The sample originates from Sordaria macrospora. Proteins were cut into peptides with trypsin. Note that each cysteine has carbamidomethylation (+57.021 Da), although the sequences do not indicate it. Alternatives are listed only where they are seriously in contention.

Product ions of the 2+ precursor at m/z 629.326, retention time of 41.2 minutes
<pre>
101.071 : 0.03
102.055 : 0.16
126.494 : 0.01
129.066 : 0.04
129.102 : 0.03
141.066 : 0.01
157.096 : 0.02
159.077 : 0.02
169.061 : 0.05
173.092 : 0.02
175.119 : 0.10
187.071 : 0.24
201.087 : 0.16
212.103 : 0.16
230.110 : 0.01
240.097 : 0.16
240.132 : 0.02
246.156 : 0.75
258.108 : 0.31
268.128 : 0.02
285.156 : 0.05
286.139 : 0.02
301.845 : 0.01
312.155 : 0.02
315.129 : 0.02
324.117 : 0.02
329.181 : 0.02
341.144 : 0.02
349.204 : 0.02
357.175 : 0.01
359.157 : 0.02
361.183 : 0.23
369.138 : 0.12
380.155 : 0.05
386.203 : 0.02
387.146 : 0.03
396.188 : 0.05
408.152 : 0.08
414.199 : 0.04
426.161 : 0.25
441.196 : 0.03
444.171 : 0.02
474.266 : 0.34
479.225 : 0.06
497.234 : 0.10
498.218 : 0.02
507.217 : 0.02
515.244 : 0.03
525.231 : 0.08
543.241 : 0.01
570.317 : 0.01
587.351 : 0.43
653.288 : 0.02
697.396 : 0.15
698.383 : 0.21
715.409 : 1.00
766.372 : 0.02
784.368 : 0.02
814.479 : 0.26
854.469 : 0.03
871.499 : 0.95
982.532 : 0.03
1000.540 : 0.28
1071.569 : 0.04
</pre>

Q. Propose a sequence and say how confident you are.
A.
- EGAEGVQILDAR (0.99)

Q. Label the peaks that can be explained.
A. {"101.071": "imm. Q", "102.055": "a1", "129.066": "GA internal", "129.102": "GV-CO internal", "157.096": "GV internal", "159.077": "a2", "169.061": "b2-H2O", "173.092": "AE-CO internal", "175.119": "y1", "187.071": "b2", "201.087": "AE internal", "230.110": "a3", "240.097": "b3-H2O", "246.156": "y2", "258.108": "b3", "268.128": "EGV-H2O internal", "285.156": "GVQ internal", "286.139": "EGV internal", "315.129": "GAEG internal", "349.204": "y6-H2O²⁺", "357.175": "AEGV internal", "359.157": "a4", "361.183": "y3", "369.138": "b4-H2O", "387.146": "b4", "414.199": "EGVQ internal", "426.161": "b5-H2O", "444.171": "b5", "474.266": "y4", "515.244": "a6", "525.231": "b6-H2O", "543.241": "b6", "587.351": "y5", "653.288": "b7-H2O", "697.396": "y6-H2O", "698.383": "y6-NH3", "715.409": "y6", "766.372": "b8-H2O", "814.479": "y7", "854.469": "y8-NH3", "871.499": "y8", "982.532": "y9-H2O", "1000.540": "y9", "1071.569": "y10"}

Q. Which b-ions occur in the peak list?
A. b2, b3, b4, b5 and b6.